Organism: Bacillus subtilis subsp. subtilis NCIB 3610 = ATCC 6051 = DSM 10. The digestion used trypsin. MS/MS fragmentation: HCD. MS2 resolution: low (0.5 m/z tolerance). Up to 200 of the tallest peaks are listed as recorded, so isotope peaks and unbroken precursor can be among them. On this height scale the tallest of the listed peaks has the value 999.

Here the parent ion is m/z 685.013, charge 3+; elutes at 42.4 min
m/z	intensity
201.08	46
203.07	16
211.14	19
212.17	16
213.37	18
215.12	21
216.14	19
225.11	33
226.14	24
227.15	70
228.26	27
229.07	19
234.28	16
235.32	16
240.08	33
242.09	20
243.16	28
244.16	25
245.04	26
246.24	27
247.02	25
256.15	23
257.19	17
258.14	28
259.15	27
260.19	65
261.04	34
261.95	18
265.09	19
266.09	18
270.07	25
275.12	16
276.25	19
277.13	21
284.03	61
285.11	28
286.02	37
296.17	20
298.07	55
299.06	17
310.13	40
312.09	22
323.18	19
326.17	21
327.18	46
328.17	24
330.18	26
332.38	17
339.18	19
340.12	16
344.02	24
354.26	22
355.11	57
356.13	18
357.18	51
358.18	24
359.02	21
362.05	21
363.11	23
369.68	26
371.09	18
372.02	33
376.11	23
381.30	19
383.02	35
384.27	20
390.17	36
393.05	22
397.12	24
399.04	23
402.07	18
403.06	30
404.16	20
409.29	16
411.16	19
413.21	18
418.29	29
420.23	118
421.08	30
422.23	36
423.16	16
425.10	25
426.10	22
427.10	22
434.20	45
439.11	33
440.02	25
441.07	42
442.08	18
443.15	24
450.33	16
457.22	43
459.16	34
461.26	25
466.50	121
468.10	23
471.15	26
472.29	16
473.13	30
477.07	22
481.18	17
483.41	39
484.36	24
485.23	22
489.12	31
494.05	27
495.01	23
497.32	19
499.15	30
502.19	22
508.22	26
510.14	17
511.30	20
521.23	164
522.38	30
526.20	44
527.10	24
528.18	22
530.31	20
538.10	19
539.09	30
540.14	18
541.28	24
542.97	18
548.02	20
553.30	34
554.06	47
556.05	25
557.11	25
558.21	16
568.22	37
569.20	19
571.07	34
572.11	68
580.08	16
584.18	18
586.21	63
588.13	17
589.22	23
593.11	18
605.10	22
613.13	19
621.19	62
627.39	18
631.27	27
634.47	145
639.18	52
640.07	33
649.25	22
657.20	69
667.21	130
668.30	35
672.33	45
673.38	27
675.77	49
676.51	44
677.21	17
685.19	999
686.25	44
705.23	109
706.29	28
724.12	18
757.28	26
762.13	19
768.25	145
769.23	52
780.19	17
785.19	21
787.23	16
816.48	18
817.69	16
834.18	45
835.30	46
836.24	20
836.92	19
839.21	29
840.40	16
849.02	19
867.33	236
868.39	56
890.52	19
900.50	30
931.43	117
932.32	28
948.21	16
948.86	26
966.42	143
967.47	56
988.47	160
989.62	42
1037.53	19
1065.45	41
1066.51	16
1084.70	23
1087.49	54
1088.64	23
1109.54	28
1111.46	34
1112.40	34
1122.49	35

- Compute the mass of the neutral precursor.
  Result 2052.017 Da; calc: (m/z − 1.00728) × 3.

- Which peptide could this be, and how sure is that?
  1) DADHSIEVVVGPEAITGSTR	0.99

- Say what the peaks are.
  867.33  b8
521.23  y5
988.47  y10
768.25  b7
634.47  y13-H2O++ or y6
966.42  b9
466.50  y9++
420.23  y4
931.43  y9
705.23  y7
621.19  b6-H2O
284.03  b3-H2O
868.39  b8 isotope
967.47  b9 isotope
1087.49  y11
639.18  b6
769.23  b7 isotope
526.20  b5
989.62  y10 isotope
1065.45  b10
1122.49  b11
439.11  b4
522.38  y5 isotope
932.32  y9 isotope
706.29  y7 isotope
1088.64  y11 isotope
363.11  y3
276.25  y2
411.16  a4
1066.51  b10 isotope